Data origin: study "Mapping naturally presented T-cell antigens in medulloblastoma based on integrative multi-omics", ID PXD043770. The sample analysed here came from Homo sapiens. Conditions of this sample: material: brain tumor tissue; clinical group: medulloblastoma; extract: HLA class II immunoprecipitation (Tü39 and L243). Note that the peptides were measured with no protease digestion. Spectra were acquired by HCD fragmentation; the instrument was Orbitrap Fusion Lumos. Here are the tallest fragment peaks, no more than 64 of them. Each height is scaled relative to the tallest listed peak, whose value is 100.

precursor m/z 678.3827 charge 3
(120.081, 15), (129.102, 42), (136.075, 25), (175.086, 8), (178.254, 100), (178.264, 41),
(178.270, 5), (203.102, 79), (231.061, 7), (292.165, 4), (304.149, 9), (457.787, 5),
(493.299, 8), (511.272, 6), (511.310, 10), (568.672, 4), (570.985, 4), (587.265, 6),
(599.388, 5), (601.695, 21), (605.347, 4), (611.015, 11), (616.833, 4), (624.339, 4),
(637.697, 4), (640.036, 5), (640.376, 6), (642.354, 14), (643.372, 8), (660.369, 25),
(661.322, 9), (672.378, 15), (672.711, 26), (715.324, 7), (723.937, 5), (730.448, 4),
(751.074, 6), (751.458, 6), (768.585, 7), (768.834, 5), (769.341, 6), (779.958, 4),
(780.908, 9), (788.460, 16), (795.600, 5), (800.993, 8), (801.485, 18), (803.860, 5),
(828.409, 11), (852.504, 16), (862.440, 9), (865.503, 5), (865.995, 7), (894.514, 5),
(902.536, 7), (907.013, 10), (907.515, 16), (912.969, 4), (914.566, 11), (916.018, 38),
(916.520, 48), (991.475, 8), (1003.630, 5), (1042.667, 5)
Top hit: DDVKEQIYKLAKKGLTPS 99%
Mods: none
Molecular formula: C91H153N23O29
Error: +2.9 ppm
Bond coverage: 13 of 17
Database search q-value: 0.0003
Protein: Small ribosomal subunit protein uS15 (RPS13, P62277)
Location: 31-48
Protein's organism: Homo sapiens
Measured neutral mass: 2032.126 Da
Stretches of unproven order: K12-L15, P17-S18
Peaks accounted for: y_2 = 203.102; y_3 = 304.149; y_7 = 730.448; y_8 = 801.485; y_9 = 914.566; y_9^2 = 457.787; y_10 = 1042.667; y_13^2 = 723.937; y_14^2 = 788.460; y_15^2 = 852.504; y_15^3 = 568.672; y_16^3 = 601.695; y_17^3 = 640.036; b_2 = 231.061; b_5 = 587.265; b_6 = 715.324; b_7 = 828.409; b_8 = 991.475; b_10^2 = 616.833; b_15^2 = 865.503; b_16^2 = 916.018; b_16-H2O^2 = 907.013; b_16-NH3^2 = 907.515; parent-H2O^3 = 672.378; parent-NH3^3 = 672.711; internal-YK = 292.165; immonium Y = 136.075; y_17^3 isotope = 640.376; b_16^2 isotope = 916.520